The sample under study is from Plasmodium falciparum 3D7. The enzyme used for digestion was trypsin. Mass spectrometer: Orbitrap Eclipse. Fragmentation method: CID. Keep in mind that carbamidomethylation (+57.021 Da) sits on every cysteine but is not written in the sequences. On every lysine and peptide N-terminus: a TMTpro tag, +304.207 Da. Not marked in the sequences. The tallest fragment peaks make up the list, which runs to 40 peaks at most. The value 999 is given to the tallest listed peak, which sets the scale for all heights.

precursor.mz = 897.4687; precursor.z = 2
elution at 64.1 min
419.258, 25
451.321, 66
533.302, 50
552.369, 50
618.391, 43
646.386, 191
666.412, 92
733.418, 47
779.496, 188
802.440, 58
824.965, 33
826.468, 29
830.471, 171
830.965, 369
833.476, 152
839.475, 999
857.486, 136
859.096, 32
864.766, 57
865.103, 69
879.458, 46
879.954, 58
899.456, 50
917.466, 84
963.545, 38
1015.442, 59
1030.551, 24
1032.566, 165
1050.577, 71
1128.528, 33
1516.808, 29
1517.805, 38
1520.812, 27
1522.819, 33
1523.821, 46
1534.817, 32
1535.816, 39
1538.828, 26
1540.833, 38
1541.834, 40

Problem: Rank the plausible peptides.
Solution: NNISS[Phospho]DINTK
Confidence: almost certain

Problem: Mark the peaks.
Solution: 419.258 (b1); 451.321 (y1); 533.302 (b2); 552.369 (y2); 618.391 (a3); 646.386 (b3); 666.412 (y3); 733.418 (b4); 779.496 (y4); 802.440 (b5-H3PO4); 917.466 (b6-H3PO4); 963.545 (y6-H3PO4); 1015.442 (b6); 1030.551 (b7-H3PO4); 1050.577 (y7-H3PO4); 1128.528 (b7)

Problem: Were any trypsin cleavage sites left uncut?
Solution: Missed cleavages: none.

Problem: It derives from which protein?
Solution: DNA-directed RNA polymerase subunit (PF3D7_0318200, O77375), residues 1646 to 1655.